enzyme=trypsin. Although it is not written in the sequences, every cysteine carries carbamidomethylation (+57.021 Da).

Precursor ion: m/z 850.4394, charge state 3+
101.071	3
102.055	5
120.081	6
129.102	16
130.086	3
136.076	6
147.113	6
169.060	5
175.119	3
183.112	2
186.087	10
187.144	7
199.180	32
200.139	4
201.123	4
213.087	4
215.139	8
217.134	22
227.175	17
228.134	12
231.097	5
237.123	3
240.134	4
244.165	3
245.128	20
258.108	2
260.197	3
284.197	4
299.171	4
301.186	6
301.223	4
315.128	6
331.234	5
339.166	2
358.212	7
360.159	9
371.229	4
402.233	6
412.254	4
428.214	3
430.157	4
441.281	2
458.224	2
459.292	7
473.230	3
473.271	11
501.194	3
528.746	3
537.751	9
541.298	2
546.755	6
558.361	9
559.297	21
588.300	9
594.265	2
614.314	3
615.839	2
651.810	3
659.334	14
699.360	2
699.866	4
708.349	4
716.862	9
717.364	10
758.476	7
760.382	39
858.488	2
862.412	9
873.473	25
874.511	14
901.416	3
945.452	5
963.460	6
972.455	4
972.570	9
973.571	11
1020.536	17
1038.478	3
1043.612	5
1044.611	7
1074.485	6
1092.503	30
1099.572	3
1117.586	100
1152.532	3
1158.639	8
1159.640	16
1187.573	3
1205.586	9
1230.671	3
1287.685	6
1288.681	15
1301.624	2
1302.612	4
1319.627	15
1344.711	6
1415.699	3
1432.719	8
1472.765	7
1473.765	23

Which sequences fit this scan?
KELSSSTETEINLPFITADATGPK - secure, 99%

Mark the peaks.
102.055 is E immonium, 120.081 is F immonium, 129.102 is y1-H2O, 130.086 is y1-NH3, 147.113 is y1, 183.112 is internal-LS-H2O, 187.144 is internal-IT-CO, 201.123 is internal-LS, 213.087 is internal-TE-H2O, 215.139 is internal-IT, 217.134 is internal-PF-CO, 228.134 is y5-H2O^2, 231.097 is internal-TE, 240.134 is b2-H2O, 244.165 is y2, 245.128 is internal-PF, 258.108 is internal-ADA, 301.186 is y3, 358.212 is internal-LPF, 371.229 is b3, 402.233 is y4, 458.224 is internal-TEIN, 473.230 is b9-H2O^2, 473.271 is y5, 537.751 is b10-H2O^2, 546.755 is b10^2, 559.297 is y11^2, 588.300 is y6, 614.314 is b6-H2O, 615.839 is y12^2, 651.810 is b12-NH3^2, 659.334 is y7, 708.349 is b13-NH3^2, 716.862 is b13^2, 717.364 is b13^2 13C, 760.382 is y8, 862.412 is b8, 873.473 is y9, 945.452 is b9-H2O, 963.460 is b9, 1020.536 is y10, 1074.485 is b10-H2O, 1092.503 is b10, 1099.572 is y11-H2O, 1117.586 is y11, 1187.573 is b11-H2O, 1205.586 is b11, 1230.671 is y12, 1301.624 is b12-H2O, 1302.612 is b12-NH3, 1319.627 is b12, 1344.711 is y13, 1415.699 is b13-NH3, 1432.719 is b13

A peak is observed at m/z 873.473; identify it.
m/z 873.473: y9, the last 9 residues (ITADATGPK), charge 1+.

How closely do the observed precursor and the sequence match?
With a calculated m/z of 850.4376, the error comes to +2.2 ppm.